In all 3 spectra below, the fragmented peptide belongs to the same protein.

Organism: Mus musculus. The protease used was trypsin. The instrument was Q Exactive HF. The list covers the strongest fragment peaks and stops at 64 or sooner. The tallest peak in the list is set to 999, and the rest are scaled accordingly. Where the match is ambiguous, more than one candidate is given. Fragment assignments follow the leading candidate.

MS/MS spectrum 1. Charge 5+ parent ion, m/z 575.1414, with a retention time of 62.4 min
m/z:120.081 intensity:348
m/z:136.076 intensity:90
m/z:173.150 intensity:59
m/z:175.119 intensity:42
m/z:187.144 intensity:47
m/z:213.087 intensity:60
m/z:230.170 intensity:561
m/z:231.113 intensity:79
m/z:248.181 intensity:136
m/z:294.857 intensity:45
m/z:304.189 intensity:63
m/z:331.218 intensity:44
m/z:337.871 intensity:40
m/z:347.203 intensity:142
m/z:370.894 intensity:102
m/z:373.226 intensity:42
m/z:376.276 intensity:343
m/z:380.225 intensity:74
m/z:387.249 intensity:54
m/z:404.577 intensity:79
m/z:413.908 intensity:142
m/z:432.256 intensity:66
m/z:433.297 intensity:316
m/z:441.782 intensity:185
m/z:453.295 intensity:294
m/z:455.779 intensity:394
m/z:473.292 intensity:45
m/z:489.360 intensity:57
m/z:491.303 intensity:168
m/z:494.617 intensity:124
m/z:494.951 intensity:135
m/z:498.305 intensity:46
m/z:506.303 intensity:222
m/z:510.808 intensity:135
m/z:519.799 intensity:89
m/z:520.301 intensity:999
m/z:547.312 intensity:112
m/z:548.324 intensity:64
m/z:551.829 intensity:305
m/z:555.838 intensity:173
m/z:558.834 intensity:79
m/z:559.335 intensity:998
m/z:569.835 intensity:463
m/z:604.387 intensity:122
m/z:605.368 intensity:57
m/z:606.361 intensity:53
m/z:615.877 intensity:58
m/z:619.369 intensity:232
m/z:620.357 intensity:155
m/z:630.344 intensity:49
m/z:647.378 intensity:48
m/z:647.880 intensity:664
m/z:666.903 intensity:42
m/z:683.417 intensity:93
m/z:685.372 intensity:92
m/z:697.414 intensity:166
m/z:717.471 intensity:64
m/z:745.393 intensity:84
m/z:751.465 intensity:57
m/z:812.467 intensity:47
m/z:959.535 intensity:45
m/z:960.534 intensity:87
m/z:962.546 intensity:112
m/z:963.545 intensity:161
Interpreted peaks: 376.276 [y1] | 433.297 [y2] | 548.324 [y3] | 453.295 [y4^2] | 510.808 [y5^2] | 559.335 [y6^2] | 373.226 [y6^3] | 615.877 [y7^2] | 387.249 [b3^2] | 455.779 [b4^2] | 304.189 [b4^3] | 520.301 [b5^2] | 347.203 [b5^3] | 569.835 [b6^2] | 380.225 [b6^3] | 619.369 [b7^2] | 647.880 [b8^2] | 432.256 [b8^3] | 697.414 [b9^2] | 812.467 [b11-H2O^2] | 213.087 [int(PD)] | 473.292 [int(DK[TMT6plex])] | 685.372 [int(PDK[TMT6plex]D)] | 120.081 [F immonium] | 230.170 [intact tag]
Proposed sequence: [TMT6plex]-K[TMT6plex]EGHEVVGVFTIPDK[TMT6plex]DGK[TMT6plex], 99%

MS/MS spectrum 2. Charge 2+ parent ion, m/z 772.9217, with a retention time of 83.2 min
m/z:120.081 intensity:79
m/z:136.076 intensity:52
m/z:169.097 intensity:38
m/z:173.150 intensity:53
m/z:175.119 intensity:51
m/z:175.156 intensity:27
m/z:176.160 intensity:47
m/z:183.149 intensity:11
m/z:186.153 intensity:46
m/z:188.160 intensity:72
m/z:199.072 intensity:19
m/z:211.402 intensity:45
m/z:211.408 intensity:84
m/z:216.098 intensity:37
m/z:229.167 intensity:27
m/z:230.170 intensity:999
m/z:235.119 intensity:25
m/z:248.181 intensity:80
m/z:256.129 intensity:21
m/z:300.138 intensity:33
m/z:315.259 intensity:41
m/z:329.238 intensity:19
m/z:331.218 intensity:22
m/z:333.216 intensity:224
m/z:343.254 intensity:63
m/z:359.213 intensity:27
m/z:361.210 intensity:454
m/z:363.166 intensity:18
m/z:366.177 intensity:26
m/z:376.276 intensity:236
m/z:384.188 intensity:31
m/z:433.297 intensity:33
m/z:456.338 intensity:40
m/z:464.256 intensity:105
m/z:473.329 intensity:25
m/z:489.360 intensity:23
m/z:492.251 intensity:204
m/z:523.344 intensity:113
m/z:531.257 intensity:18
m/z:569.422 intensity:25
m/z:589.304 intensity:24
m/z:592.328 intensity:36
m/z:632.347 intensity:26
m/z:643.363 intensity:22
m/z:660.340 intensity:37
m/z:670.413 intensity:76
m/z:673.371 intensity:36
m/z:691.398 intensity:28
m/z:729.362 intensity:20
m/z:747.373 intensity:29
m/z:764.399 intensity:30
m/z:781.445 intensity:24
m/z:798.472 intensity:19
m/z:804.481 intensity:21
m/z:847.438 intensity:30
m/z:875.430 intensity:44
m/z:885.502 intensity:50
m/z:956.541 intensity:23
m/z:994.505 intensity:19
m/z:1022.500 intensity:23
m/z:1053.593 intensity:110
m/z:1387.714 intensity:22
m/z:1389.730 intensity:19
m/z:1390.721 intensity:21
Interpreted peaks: 376.276 [y1] | 523.344 [y2] | 670.413 [y3] | 798.472 [y4] | 885.502 [y5] | 956.541 [y6] | 1053.593 [y7] | 361.210 [b1] | 492.251 [b2] | 589.304 [b3] | 660.340 [b4] | 747.373 [b5] | 875.430 [b6] | 1022.500 [b7] | 781.445 [y4-NH3] | 729.362 [b5-H2O] | 333.216 [a1] | 464.256 [a2] | 632.347 [a4] | 847.438 [a6] | 994.505 [a7] | 169.097 [int(PA)] | 216.098 [int(SQ)] | 256.129 [int(PAS)] | 300.138 [int(MPA)] | 363.166 [int(SQF)] | 384.188 [int(PASQ)] | 531.257 [int(PASQF)] | 120.081 [F immonium] | 230.170 [intact tag]
Proposed sequence: [TMT6plex]-MMPASQFFK[TMT6plex], 99%

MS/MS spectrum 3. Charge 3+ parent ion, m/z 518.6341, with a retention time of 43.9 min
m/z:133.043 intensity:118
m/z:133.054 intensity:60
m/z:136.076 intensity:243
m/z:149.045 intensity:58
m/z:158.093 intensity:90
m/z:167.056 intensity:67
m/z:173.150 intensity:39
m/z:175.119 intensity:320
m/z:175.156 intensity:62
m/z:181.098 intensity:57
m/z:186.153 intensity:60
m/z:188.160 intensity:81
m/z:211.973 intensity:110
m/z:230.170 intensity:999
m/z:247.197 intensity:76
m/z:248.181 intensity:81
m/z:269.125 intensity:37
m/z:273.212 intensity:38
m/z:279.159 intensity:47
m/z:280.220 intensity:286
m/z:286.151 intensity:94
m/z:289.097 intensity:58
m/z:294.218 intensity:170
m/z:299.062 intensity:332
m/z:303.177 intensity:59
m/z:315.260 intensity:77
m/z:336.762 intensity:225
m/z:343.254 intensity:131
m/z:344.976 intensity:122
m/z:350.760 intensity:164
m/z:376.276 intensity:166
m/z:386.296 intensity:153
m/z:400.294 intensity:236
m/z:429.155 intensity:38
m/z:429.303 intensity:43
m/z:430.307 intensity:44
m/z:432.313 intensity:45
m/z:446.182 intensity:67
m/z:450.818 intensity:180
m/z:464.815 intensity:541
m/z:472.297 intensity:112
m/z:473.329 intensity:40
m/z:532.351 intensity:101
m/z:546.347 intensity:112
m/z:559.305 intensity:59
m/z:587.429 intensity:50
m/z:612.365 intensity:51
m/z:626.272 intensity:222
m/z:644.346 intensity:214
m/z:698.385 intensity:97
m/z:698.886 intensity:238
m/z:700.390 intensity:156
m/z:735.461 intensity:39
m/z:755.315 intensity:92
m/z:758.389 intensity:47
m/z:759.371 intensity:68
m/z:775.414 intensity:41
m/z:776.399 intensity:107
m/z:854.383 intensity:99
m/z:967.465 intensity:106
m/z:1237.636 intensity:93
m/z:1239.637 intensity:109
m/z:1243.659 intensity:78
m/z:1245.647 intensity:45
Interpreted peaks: 175.119 [y1] | 303.177 [y2] | 626.272 [y4] | 755.315 [y5] | 854.383 [y6] | 967.465 [y7] | 587.429 [b1] | 294.218 [b1^2] | 350.760 [b2^2] | 400.294 [b3^2] | 464.815 [b4^2] | 546.347 [b5^2] | 158.093 [y1-NH3] | 286.151 [y2-NH3] | 446.182 [y3-NH3] | 133.043 [C(cam) immonium] | 136.076 [Y immonium] | 230.170 [intact tag]
Proposed sequence: [TMT6plex]-K[TMT6plex]LVEYC[Carbamidomethyl]QR, 99%

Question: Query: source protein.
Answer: Cytosolic 10-formyltetrahydrofolate dehydrogenase (Aldh1l1, Q8R0Y6).

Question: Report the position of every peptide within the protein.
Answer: KEGHEVVGVFTIPDKDGK (21-38), MMPASQFFK (299-307), KLVEYCQR (757-764).

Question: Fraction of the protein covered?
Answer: Covered: 35 of 902 residues = 4%.